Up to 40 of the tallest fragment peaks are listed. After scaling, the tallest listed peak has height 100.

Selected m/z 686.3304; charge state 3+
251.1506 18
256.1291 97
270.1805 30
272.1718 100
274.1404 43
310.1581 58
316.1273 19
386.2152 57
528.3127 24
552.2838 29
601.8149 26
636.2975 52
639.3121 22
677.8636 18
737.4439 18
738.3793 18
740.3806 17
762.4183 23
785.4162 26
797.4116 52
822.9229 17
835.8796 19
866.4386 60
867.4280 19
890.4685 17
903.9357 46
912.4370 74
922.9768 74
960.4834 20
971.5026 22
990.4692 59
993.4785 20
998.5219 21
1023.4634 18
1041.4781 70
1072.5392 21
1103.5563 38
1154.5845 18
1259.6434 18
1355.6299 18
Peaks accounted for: 272.17 [y2+] | 386.22 [y3+] | 740.38 [y4+] | 797.41 [y5+] | 912.44 [y6+] | 1041.48 [y7+] | 1355.63 [y10+] | 835.88 [y12++] | 274.14 [b3+] | 1023.46 [y7-H2O+] | 256.13 [b3-H2O+] | 316.13 [internal WE]
Proposed sequence: SSVIWENSLEDGK(bio)NPR
Confidence: 90%
Close rivals: n/a
Modifications: biotinylation on K13; Share of listed intensity explained: 41%; Cleavages seen: 9 of 15; Measured neutral mass: 2055.969 Da

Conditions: The sample was obtained from Myxococcus xanthus. Recorded for this sample: material: cells; treatment: biotin 100 µM and cephalexin 35 µg/ml; time: 4 h; medium: 1% CTT liquid medium; extract: streptavidin enrichment of biotinylated proteins, on-bead tryptic digest. Proteolysis: trypsin. Instrument = Orbitrap Exploris 480; fragmentation = HCD.